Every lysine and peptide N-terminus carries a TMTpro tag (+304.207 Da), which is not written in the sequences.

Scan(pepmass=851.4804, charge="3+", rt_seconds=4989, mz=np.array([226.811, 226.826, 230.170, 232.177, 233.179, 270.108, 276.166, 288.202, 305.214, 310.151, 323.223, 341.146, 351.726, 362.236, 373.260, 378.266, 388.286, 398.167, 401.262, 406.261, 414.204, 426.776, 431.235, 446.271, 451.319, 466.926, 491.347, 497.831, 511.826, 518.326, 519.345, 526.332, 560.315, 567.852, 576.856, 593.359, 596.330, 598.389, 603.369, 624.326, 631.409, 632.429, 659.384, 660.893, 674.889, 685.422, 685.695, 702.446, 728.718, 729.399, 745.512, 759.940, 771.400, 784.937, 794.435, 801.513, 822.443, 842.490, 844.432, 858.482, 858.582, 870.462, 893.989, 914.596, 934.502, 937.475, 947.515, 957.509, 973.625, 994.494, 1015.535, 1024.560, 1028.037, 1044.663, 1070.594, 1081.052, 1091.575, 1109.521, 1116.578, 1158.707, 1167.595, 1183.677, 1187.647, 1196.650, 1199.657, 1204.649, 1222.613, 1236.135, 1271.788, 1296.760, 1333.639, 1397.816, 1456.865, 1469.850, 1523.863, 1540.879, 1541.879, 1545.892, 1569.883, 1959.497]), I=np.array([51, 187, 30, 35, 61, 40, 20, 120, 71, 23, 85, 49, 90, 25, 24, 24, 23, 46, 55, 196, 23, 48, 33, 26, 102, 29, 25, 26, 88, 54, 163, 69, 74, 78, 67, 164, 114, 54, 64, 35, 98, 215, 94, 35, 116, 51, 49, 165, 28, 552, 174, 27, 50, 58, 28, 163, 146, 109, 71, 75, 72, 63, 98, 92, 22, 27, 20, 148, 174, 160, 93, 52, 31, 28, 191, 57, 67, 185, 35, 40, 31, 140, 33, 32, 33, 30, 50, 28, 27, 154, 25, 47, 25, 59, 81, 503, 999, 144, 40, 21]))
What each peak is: 305.21 [tag ion], 426.78 [b2++], 451.32 [y1], 511.83 [b4++], 593.36 [b5++], 598.39 [y2], 674.89 [b6++], 685.42 [y3], 759.94 [b8++], 934.50 [b11++], 947.52 [y5], 1091.58 [y7], 1204.65 [y8]
Peptide call: KDAVYYLGSDFSFK, probability 0.90
Monoisotopic mass: 2551.4144 Da; Precursor error: +1.9 ppm; Matched intensity: 10%; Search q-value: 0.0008; Species: Bdellovibrio bacteriovorus; Measured neutral mass: 2551.419 Da
Further peaks fit a co-eluting peptide: TLLIIDANLGQAR (2+, m/z 851.51): 431.24 [y4], 519.35 [b2], 632.43 [b3], 729.40 [y7], 745.51 [b4], 957.51 [y9], 973.63 [b6], 1044.66 [b7], 1070.59 [y10], 1158.71 [b8], 1183.68 [y11], 1271.79 [b9], 1296.76 [y12], 1456.87 [b11]

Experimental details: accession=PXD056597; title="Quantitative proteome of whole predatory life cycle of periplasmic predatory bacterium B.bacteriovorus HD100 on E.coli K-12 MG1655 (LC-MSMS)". The sample originates from Bdellovibrio bacteriovorus HD100. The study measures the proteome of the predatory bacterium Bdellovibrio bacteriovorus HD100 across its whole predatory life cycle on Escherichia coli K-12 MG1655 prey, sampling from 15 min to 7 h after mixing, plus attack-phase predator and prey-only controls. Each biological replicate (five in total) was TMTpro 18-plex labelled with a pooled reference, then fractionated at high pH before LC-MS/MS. Sample details: strain: HD100 and K-12 MG1655; material: cell pellet; genotype: wild type; medium: Ca/HEPES buffer. The proteins underwent trypsin digestion. Acquired on Orbitrap Fusion Lumos.